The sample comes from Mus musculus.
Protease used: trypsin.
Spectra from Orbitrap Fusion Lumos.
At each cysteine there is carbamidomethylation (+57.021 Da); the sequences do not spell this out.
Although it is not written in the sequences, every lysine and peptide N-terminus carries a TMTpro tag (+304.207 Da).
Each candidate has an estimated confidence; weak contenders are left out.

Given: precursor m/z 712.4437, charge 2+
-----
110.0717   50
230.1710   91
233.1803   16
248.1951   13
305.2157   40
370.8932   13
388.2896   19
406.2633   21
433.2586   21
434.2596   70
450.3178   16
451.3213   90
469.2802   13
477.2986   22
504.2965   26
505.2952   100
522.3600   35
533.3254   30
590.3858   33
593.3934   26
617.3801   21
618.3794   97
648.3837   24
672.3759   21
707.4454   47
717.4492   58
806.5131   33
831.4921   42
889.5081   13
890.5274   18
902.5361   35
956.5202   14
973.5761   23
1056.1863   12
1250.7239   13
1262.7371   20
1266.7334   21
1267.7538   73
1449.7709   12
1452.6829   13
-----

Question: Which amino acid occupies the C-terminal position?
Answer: The residue is lysine (K).

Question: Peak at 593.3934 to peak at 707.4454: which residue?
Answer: The observed gap, 114.0520, agrees with the residue mass of asparagine (N), 114.0429.

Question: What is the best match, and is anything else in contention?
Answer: EAIVNAAK 99%

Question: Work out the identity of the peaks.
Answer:
mz,ion
451.3213,y1
522.3600,y2
593.3934,y3
707.4454,y4
806.5131,y5
434.2596,b1
505.2952,b2
618.3794,b3
717.4492,b4
831.4921,b5
902.5361,b6
973.5761,b7
406.2633,a1
477.2986,a2
590.3858,a3
305.2157,whole tag

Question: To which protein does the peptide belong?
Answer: Copine-5 (Cpne5, Q8JZW4), residues 473 to 480.

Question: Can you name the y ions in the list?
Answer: y1, y2, y3, y4 and y5.

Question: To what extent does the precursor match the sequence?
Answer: m/z (calc) = 712.4419; error = +2.6 ppm.